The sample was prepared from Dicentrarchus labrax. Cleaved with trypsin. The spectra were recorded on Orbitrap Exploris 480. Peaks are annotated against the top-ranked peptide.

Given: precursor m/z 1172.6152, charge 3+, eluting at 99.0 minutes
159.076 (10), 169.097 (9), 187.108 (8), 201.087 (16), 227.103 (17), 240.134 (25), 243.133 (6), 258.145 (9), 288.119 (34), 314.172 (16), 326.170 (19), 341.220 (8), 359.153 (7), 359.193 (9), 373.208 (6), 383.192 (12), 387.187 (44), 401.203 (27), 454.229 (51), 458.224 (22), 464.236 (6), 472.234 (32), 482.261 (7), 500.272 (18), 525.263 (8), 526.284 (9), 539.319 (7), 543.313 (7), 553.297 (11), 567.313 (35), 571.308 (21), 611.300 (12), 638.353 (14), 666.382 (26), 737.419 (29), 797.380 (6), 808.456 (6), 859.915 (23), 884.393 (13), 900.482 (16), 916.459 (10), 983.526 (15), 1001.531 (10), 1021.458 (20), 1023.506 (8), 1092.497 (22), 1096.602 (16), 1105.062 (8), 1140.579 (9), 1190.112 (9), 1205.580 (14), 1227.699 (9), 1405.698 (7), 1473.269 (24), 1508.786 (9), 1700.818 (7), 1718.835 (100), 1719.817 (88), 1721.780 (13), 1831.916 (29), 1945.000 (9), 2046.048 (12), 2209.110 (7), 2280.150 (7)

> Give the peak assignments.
[(464.24, "y4"), (611.30, "y5 +F"), (797.38, "y7 +AD"), (884.39, "y8 +S"), (1021.46, "y9 +H"), (1092.50, "y10 +A"), (1205.58, "y11 +I"), (1405.70, "y13 +TV"), (1718.84, "y16 +PSE"), (859.92, "y16(2+)"), (1831.92, "y17 +L"), (916.46, "y17(2+)"), (1945.00, "y18 +I"), (2046.05, "y19 +T"), (2209.11, "y20 +Y"), (1105.06, "y20(2+)"), (2280.15, "y21 +A"), (1140.58, "y21(2+)"), (1190.11, "y22(2+) +V"), (1473.27, "y27(2+)"), (1508.79, "y28(2+) +A"), (187.11, "b2 +VS"), (258.15, "b3 +A"), (387.19, "b4 +E"), (500.27, "b5 +I"), (571.31, "b6 +A"), (359.19, "y3-18"), (1700.82, "y16-18"), (169.10, "b2-18"), (240.13, "b3-18"), (482.26, "b5-18"), (553.30, "b6-18"), (543.31, "a6"), (159.08, "int. SA"), (201.09, "int. AE"), (227.10, "int. PE"), (243.13, "int. EI"), (288.12, "int. SAE"), (314.17, "int. AEI"), (326.17, "int. PEV"), (341.22, "int. VQI"), (401.20, "int. SAEI"), (454.23, "int. PEVQ"), (567.31, "int. PEVQI"), (666.38, "int. PEVQIV")]

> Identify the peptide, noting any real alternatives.
VSAEIAPEVQIVAYTILPSETVIAHSADFSTEK
Estimated probability: 99%
Competing matches: nothing close